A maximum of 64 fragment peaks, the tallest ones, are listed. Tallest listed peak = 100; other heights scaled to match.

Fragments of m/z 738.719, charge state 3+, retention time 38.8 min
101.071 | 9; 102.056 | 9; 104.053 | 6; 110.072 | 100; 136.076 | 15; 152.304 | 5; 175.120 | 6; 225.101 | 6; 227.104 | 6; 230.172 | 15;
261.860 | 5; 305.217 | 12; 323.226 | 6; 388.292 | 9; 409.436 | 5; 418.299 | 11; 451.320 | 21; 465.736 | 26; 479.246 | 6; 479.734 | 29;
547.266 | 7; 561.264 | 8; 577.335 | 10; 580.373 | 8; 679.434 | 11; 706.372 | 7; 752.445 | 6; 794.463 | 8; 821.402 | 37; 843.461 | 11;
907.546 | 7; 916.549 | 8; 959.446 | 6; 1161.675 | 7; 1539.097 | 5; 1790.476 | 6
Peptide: (tmtpro)-SGQEDHYWLDVEK(tmtpro) [0.99]
Modified residues: a TMTpro tag on the N-terminus and a TMTpro tag on K13
Cleavages seen: 9 of 12
From protein: Aminopeptidase N (Anpep, P97449)
Protein positions: 593-605
Protein's organism: Mus musculus
Neutral mass: 2213.135 Da
Fragment ions: 101.07 imm. Q; 102.06 imm. E; 110.07 imm. H; 136.08 imm. Y; 305.22 whole tag; 451.32 y1; 479.73 b6^2; 561.26 b7^2; 577.34 b3; 679.43 y3; 706.37 b4; 794.46 y4; 821.40 b5; 907.55 y5

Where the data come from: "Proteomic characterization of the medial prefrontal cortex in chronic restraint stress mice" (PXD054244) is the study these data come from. The sample originates from Mus musculus. Digested with trypsin. MS instrument: Orbitrap Fusion Lumos.